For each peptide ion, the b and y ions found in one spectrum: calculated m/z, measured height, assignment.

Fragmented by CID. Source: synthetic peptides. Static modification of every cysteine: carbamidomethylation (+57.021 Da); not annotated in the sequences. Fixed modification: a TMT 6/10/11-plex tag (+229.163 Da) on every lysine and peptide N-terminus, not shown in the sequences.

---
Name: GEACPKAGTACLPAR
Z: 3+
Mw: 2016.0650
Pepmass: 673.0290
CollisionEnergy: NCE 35
peak_mz: [246.156,287.192,308.665,343.209,344.184,416.234,456.293,458.737,487.271,551.310,586.829,615.339,616.324,637.366,647.302,665.863,685.892,687.361,701.382,744.355,765.908,781.397,788.408,801.426,837.939,845.430,865.948,886.465,916.467,921.984,1370.778]
RelativeIntensity: [0.01,0.06,0.01,0.12,0.02,0.21,0.08,0.01,0.13,0.55,0.42,0.27,0.19,0.91,0.36,0.16,0.59,0.21,0.26,0.06,0.29,0.64,0.09,0.31,1.00,0.34,0.12,0.13,0.24,0.50,0.04]
label: ["y2+","b1+","y5++","y3+","y6++","b2+","y4+","y9++","b3+","b6++","b7++","b8++","y5+","y10++","b4+","b9++","y11++","y6+","b10++","b5+","y12++","b11++","y7+","y13++","b12++","y8+","y14++","b13++","y9+","b14++","y11+"]

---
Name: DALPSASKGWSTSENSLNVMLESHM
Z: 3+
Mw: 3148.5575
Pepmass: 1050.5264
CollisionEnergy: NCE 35
peak_mz: [345.197,374.149,416.234,503.192,529.318,614.869,616.276,626.371,643.379,702.318,713.403,736.419,745.834,747.316,779.935,784.440,796.358,830.459,839.874,846.385,871.472,873.975,932.914,938.496,960.428,961.425,995.518,1039.034,1073.512,1095.576,1140.053,1152.597,1160.544,1183.570,1202.131,1219.088,1228.730,1262.604,1267.652,1274.587,1285.752,1311.130,1324.194,1367.672,1388.715,1403.191,1403.629,1432.231,1471.831,1490.661,1558.863,1591.709,1659.911,1678.741,1875.985,1921.842]
RelativeIntensity: [0.12,0.08,0.15,0.06,0.41,0.15,0.11,0.02,0.05,0.01,0.05,0.26,0.01,0.16,0.16,0.08,0.10,0.17,0.04,0.08,0.03,0.11,0.02,0.31,0.11,0.05,0.40,0.13,0.07,0.32,0.02,0.79,0.05,0.04,1.00,0.03,0.04,0.03,0.71,0.07,0.01,0.43,0.46,0.04,0.75,0.04,0.13,0.49,0.03,0.04,0.01,0.04,0.01,0.03,0.02,0.02]
label: ["b1+","y3+","b2+","y4+","b3+","b8++","y5+","b4+","b9++","y12++","b5+","b10++","y13++","y6+","b11++","b6+","y14++","b12++","y15++","y7+","b7+","b13++","y16++","b14++","y8+","y17++","b15++","b16++","y9+","b17++","y18++","b18++","y10+","y19++","b19++","y20++","b8+","y21++","b20++","y11+","b9+","y22++","b21++","y23++","b22++","y24++","y12+","b23++","b10+","y13+","b11+","y14+","b12+","y15+","b14+","y17+"]

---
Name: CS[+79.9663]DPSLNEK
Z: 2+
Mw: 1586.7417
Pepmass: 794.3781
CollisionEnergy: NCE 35
peak_mz: [376.276,390.201,458.769,505.318,557.199,619.361,672.226,732.445,819.477,916.530,969.395,1031.557,1083.438,1198.555,1212.481]
RelativeIntensity: [0.07,0.04,0.17,0.03,0.03,0.07,0.52,0.03,0.01,1.00,0.01,0.18,0.02,0.01,0.04]
label: ["y1+","b1+","y6++","y2+","b2+","y3+","b3+","y4+","y5+","y6+","b6+","y7+","b7+","y8+","b8+"]

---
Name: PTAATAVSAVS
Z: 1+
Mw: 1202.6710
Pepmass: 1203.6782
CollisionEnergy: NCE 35
peak_mz: [428.271,499.308,570.345,671.393,742.430,841.498,928.530,999.567,1098.636]
RelativeIntensity: [0.02,0.06,0.09,0.13,0.29,0.55,0.27,0.27,1.00]
label: ["b2+","b3+","b4+","b5+","b6+","b7+","b8+","b9+","b10+"]

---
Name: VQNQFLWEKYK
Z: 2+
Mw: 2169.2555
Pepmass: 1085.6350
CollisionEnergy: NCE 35
peak_mz: [329.239,376.276,457.297,539.339,571.340,606.363,662.905,699.399,736.439,800.469,816.469,846.467,857.490,896.597,898.001,921.519,959.551,1025.640,1145.630,1211.719,1274.673,1324.803,1471.871,1599.930,1631.931,1713.973,1794.994,1842.031]
RelativeIntensity: [0.09,0.20,0.14,0.26,0.20,0.03,0.03,0.41,0.07,0.10,0.31,0.57,0.17,1.00,0.42,0.50,0.70,0.59,0.33,0.97,0.71,0.53,0.51,0.14,0.39,0.27,0.28,0.34]
label: ["b1+","y1+","b2+","y2+","b3+","y5++","y6++","b4+","y7++","y8++","b9++","b5+","y9++","y3+","b10++","y10++","b6+","y4+","b7+","y5+","b8+","y6+","y7+","y8+","b9+","y9+","b10+","y10+"]

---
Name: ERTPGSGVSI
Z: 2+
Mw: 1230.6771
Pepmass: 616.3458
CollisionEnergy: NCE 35
peak_mz: [219.134,359.213,385.722,429.238,457.748,462.256,507.283,515.314,519.277,550.799,713.414,717.378,770.436,857.468,873.479,914.489,1013.558,1100.590]
RelativeIntensity: [0.13,0.09,0.04,0.08,0.38,0.02,0.85,0.16,0.04,1.00,0.01,0.06,0.04,0.04,0.14,0.14,0.30,0.06]
label: ["y2+","b1+","b5++","b6++","b7++","y5+","b8++","b2+","y6+","b9++","b4+","y8+","b5+","b6+","y9+","b7+","b8+","b9+"]

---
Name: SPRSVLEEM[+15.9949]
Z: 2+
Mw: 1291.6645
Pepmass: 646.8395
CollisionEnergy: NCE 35
peak_mz: [317.202,499.795,564.317,976.477]
RelativeIntensity: [0.12,1.00,1.00,0.12]
label: ["b1+","b7++","b8++","y8+"]

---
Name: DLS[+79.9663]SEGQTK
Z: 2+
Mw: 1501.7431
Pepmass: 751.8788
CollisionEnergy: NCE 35
peak_mz: [345.197,376.276,396.227,439.743,458.281,477.323,523.242,579.784,605.382,625.280,662.403,712.312,791.446,841.354,878.478,898.376,1026.434,1045.476,1127.482,1158.561]
RelativeIntensity: [0.26,0.22,0.03,0.02,0.19,0.19,0.04,0.04,0.09,0.11,0.45,1.00,0.10,0.16,0.61,0.05,0.09,0.10,0.04,0.10]
label: ["b1+","y1+","y5++","y6++","b2+","y2+","y7++","y8++","y3+","b3+","y4+","b4+","y5+","b5+","y6+","b6+","b7+","y7+","b8+","y8+"]

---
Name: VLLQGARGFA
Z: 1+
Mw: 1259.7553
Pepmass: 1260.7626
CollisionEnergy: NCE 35
peak_mz: [442.323,450.246,521.283,555.407,578.305,683.465,706.363,740.487,811.524,819.447,932.531,967.625,1024.646,1171.715]
RelativeIntensity: [0.57,0.04,0.04,0.68,0.14,1.00,0.07,0.63,0.65,0.13,0.13,0.89,0.14,0.56]
label: ["b2+","y4+","y5+","b3+","y6+","b4+","y7+","b5+","b6+","y8+","y9+","b7+","b8+","b9+"]

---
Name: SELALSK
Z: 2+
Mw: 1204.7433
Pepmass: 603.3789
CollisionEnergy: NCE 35
peak_mz: [317.202,324.218,376.276,380.760,445.281,446.245,463.308,559.329,576.392,630.366,647.429,743.450,760.513,830.482,889.556]
RelativeIntensity: [0.17,0.02,0.62,0.01,0.13,0.84,0.80,1.00,0.70,0.73,0.77,0.53,0.73,0.30,0.26]
label: ["b1+","y4++","y1+","y5++","y6++","b2+","y2+","b3+","y3+","b4+","y4+","b5+","y5+","b6+","y6+"]

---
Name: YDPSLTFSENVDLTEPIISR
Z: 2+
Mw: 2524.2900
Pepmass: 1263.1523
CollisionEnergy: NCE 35
peak_mz: [393.234,508.260,585.372,605.313,692.345,693.367,714.414,805.429,815.462,906.477,928.546,1009.526,1043.573,1053.545,1067.039,1140.578,1142.642,1256.684,1269.620,1383.663,1385.727,1472.759,1482.731,1597.758,1619.828,1710.842,1720.875,1811.890,1833.959,1920.991,1940.933]
RelativeIntensity: [0.05,1.00,0.34,0.01,0.05,0.02,0.05,0.10,0.06,0.06,0.81,0.01,0.15,0.09,0.01,0.05,0.04,0.03,0.01,0.07,0.05,0.14,0.08,0.45,0.12,0.07,0.14,0.05,0.02,0.02,0.16]
label: ["b1+","b2+","y5+","b3+","b4+","y12++","y6+","b5+","y7+","b6+","y8+","y18++","y9+","b7+","y19++","b8+","y10+","y11+","b9+","b10+","y12+","y13+","b11+","b12+","y14+","b13+","y15+","b14+","y16+","y17+","b15+"]

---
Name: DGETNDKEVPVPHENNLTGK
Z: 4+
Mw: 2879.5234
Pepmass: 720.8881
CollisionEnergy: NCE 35
peak_mz: [345.197,376.276,433.297,531.261,534.345,571.312,609.822,619.838,626.332,632.309,647.429,669.372,674.343,707.360,712.400,723.877,745.375,746.352,750.415,761.472,772.404,783.069,784.097,816.752,821.938,835.759,846.118,861.379,870.464,875.515,938.994,1003.515,1004.557,1141.616,1238.669]
RelativeIntensity: [0.02,0.03,0.14,0.03,0.41,0.02,0.06,0.22,0.14,0.01,0.13,0.29,0.40,0.14,0.18,0.14,0.19,0.35,0.01,0.08,0.10,0.22,0.48,0.06,1.00,0.02,0.03,0.16,0.02,0.14,0.10,0.04,0.08,0.02,0.02]
label: ["b1+","y1+","y2+","b3+","y3+","y8++","b7++","y9++","b13+++","b4+","y4+","y10++","b8++","b15+++","y15+++","b9++","b16+++","b5+","y16+++","y5+","b10++","b17+++","y17+++","b18+++","b11++","b19+++","y19+++","b6+","b12++","y6+","b13++","b14++","y7+","y8+","y9+"]

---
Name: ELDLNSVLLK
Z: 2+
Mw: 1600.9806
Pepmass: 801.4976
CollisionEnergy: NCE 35
peak_mz: [359.213,376.276,472.297,489.360,508.339,587.324,602.444,700.408,701.512,788.544,814.451,901.483,902.587,1000.551,1015.671,1113.635,1130.698,1226.719,1243.782]
RelativeIntensity: [0.20,0.35,0.12,0.29,0.04,1.00,0.33,0.18,0.19,0.12,0.16,0.17,0.27,0.19,0.69,0.31,0.16,0.21,0.15]
label: ["b1+","y1+","b2+","y2+","y7++","b3+","y3+","b4+","y4+","y5+","b5+","b6+","y6+","b7+","y7+","b8+","y8+","b9+","y9+"]